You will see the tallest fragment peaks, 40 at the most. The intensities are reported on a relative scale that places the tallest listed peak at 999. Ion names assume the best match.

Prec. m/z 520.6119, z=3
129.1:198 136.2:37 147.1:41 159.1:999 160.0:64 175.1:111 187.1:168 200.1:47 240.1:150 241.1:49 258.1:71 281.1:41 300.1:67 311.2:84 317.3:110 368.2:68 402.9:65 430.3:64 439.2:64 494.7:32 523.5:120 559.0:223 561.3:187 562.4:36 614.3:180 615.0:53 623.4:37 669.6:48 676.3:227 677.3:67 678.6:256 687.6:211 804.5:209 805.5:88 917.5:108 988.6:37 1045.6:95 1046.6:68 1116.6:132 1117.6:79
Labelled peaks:
m/z 175.1: y1 +R
m/z 317.3: y3 +AA
m/z 430.3: y4 +L
m/z 561.3: y5 +M
m/z 281.1: y5^2
m/z 676.3: y6 +D
m/z 804.5: y7 +K
m/z 402.9: y7^2
m/z 917.5: y8 +L
m/z 988.6: y9 +A
m/z 494.7: y9^2
m/z 1045.6: y10 +G
m/z 523.5: y10^2
m/z 1116.6: y11 +A
m/z 559.0: y11^2
m/z 687.6: y13^2 +EQ
m/z 187.1: b2 +SV
m/z 258.1: b5^2 +EQA
m/z 300.1: y3-17
m/z 678.6: y13-18^2
m/z 159.1: a2
m/z 562.4: y5 13C
m/z 677.3: y6 13C
m/z 805.5: y7 13C
m/z 1046.6: y10 13C
m/z 1117.6: y11 13C
Match: SVEQAGALKDMLAAR
Chance of being right: 0.99
Mass error: +0.1 ppm
Matched intensity: 78%
Cleavages seen: 11 of 14
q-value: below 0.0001
Protein match: Adenylate kinase (adk, A0QSH8)
Precursor neutral mass: 1558.814 Da
Order not fixed by the main ion series: S1-V2, E3-Q4

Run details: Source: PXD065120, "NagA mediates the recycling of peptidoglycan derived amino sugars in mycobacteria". Organism of origin: Mycolicibacterium smegmatis. Protease for the digest: trypsin. The mass spectrometer used for acquisition was Orbitrap Fusion. Fragments were measured at unit resolution, so match them within 0.5 m/z.